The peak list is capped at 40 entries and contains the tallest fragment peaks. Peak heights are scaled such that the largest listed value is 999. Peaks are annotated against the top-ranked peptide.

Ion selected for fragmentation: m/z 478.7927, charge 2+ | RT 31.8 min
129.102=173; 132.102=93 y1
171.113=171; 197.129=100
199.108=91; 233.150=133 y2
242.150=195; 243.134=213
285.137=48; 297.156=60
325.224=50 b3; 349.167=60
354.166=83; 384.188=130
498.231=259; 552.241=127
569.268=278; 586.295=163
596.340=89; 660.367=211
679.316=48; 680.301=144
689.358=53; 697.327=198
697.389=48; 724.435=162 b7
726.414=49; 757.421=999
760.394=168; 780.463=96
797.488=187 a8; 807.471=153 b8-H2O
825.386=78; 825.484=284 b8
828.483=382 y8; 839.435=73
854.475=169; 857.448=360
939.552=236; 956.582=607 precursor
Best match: KPVKGDVTL [99%]
Modified residues: none; Error: +0.6 ppm; Matched intensity: 28%; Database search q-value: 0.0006; From protein: CD109 antigen (CD109, Q6YHK3); Position in protein: 258-266; Organism: Homo sapiens; Measured neutral mass: 955.571 Da; Residues whose order the peaks leave open: P2-V3, K4-V7

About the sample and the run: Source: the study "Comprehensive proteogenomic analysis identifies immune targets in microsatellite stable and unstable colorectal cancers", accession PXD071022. organism=Homo sapiens. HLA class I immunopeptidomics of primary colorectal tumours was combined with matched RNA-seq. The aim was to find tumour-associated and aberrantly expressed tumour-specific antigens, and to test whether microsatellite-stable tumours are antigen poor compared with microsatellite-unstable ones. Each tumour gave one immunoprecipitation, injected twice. Sample conditions: material: primary tumor tissue (colon); clinical group: colorectal adenocarcinoma; extract: HLA class I peptides (W6/32 immunoprecipitation). Enzyme: none (no digestion step). Run on Orbitrap Ascend.